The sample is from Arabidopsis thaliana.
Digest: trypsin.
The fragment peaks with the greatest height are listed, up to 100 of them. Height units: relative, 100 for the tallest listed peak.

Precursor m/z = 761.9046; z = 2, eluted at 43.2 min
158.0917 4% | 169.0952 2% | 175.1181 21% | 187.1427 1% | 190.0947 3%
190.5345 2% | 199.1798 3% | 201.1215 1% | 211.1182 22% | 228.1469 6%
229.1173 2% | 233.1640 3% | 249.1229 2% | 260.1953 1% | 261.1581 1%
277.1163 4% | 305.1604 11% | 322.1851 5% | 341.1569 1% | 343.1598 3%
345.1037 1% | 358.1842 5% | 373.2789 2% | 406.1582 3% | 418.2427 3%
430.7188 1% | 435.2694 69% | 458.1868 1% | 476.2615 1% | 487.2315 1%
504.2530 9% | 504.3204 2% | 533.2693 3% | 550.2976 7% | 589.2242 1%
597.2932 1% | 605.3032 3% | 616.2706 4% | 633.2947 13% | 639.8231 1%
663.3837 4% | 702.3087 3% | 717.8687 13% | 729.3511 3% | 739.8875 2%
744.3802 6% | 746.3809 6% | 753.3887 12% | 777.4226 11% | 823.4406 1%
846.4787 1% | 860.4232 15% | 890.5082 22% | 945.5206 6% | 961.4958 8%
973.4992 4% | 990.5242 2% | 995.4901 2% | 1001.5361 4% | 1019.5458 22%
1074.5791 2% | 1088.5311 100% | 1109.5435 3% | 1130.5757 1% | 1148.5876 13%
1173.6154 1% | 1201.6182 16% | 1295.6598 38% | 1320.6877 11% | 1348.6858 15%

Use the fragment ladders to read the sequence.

In neutral form, the 2+ precursor at m/z 761.9046 has a mass of 1521.795 Da.

y series, reading in from the C-terminus, initial value water plus a proton (19.018):
y1 175.1181: +156.1003 = R
y2 322.1851: +147.0670 = F
y3 435.2694: +113.0843 = L/I
y4 550.2976: +115.0282 = D
y5 663.3837: +113.0861 = L/I
y6 777.4226: +114.0389 = N
y7 890.5082: +113.0856 = L/I
y8 1019.5458: +129.0376 = E
y9 1148.5876: +129.0418 = E
y10 1295.6598: +147.0722 = F
Last y ion to MH+: 227.14 = maybe A + R, or L/I + N, or Q + V; order not shown

b series | from N-terminus | start H+ (1.007):
b2 228.1469: +227.1396 = maybe A + R, or L/I + N, or Q + V; order not shown
b4 504.2530: +276.1061 = maybe E + F; order not shown
b5 633.2947: +129.0417 = E
b6 746.3809: +113.0862 = L/I
b7 860.4232: +114.0423 = N
b8 973.4992: +113.0760 = L/I
b9 1088.5311: +115.0319 = D
b10 1201.6182: +113.0871 = L/I
b11 1348.6858: +147.0676 = F
Subtracting water and the last b ion from MH+: 156.11 = R

Combined: (227.1396 Da)FEELNLDLFR. These steps give only the mass of each gap. L stands for leucine or isoleucine, which have the same mass.

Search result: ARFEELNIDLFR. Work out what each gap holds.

- AR: calculated 227.138, observed 227.1396
Peptide mass: 1521.794 Da (calculated).

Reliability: confident
Peak identities:
- 175.1181: y1+ +R
- 322.1851: y2+ +F
- 435.2694: y3+ +L
- 550.2976: y4+ +D
- 663.3837: y5+ +I
- 777.4226: y6+ +N
- 890.5082: y7+ +L
- 1019.5458: y8+ +E
- 1148.5876: y9+ +E
- 1295.6598: y10+ +F
- 228.1469: b2+ +AR
- 504.2530: b4+ +FE
- 633.2947: b5+ +E
- 746.3809: b6+ +L
- 860.4232: b7+ +N
- 430.7188: b7++
- 973.4992: b8+ +I
- 1088.5311: b9+ +D
- 1201.6182: b10+ +L
- 1348.6858: b11+ +F
- 158.0917: y1-NH3+
- 305.1604: y2-NH3+
- 418.2427: y3-NH3+
- 533.2693: y4-NH3+
- 1001.5361: y8-H2O+
- 1130.5757: y9-H2O+
- 639.8231: y10-NH3++
- 717.8687: y11-NH3++
- 211.1182: b2-NH3+
- 358.1842: b3-NH3+
- 487.2315: b4-NH3+
- 616.2706: b5-NH3+
- 729.3511: b6-NH3+
- 476.2615: a4+
- 605.3032: a5+
- 1173.6154: a10+
- 1320.6877: a11+
- 753.3887: prec-NH3++
- 201.1215: int ID-CO
- 229.1173: int ID
- 233.1640: int LF-CO
- 249.1229: int FE-CO
- 261.1581: int LF
- 277.1163: int FE
- 343.1598: int NID
- 406.1582: int FEE
Probable second peptide in the scan: IITHPNFNGNTLDNDIMLIK (3+), giving y2+ 260.1953, y3+ 373.2789, y4+ 504.3204, b7+ 823.4406, y8+ 961.4958, y9+ 1074.5791